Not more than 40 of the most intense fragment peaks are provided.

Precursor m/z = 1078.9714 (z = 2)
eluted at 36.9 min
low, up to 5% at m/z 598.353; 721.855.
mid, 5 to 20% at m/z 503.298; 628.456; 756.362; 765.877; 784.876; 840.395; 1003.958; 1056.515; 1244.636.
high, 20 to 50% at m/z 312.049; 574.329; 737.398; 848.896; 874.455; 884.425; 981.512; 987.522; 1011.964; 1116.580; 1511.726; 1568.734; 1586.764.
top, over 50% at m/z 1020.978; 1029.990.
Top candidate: SWAQGSS[Phospho]EQELHYASLQR, strong, 90% or SWAQGS[Phospho]SEQELHYASLQR, very weak, 10%
Modifications: phosphorylation on S7 | Backbone bonds with an ion: 7 of 17 | Protein match: Leukocyte-specific transcript 1 protein (LST1, O00453) | Neutral mass: 2155.928 Da | Residues whose order the peaks leave open: S1-E8, S15-R18
Matched peaks for the leading candidate:
- 503.30: y4
- 574.33: y5
- 721.86: y12-H3PO4²⁺
- 737.40: y6
- 874.46: y7
- 987.52: y8
- 1029.99: precursor-H3PO4²⁺
- 1116.58: y9
- 1244.64: y10
- 1586.76: y14-H3PO4

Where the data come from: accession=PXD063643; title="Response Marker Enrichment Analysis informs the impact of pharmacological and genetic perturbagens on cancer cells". The sample was sourced from Homo sapiens. Proteins were proteolysed with trypsin. The mass spectrometer used for acquisition was Q Exactive.